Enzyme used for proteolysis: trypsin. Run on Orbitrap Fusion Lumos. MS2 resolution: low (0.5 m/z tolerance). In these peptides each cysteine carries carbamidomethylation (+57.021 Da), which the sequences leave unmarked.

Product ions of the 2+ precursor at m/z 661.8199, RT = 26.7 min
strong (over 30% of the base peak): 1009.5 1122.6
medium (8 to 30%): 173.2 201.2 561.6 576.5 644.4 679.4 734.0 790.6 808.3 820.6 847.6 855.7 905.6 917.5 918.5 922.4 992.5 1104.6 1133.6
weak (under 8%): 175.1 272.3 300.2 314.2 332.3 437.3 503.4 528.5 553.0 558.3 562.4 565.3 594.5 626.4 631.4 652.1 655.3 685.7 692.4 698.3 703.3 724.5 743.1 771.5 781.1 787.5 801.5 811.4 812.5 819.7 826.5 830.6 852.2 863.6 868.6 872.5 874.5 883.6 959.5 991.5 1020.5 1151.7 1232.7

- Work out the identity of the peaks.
  175.1 is y1+, 437.3 is y3+, 565.3 is y4+, 679.4 is y5+, 808.3 is y6+, 922.4 is y7+, 1009.5 is y8+, 1122.6 is y9+, 201.2 is b2+, 314.2 is b3+, 644.4 is b6+, 272.3 is y2-H2O+, 991.5 is y8-H2O+, 992.5 is y8-NH3+, 1104.6 is y9-H2O+, 626.4 is b6-H2O+, 173.2 is a2+

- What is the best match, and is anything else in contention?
  * TVLSNENQFDR 99%

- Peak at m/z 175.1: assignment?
  It is y1+ at m/z 175.1: the last residue (R), charge 1+.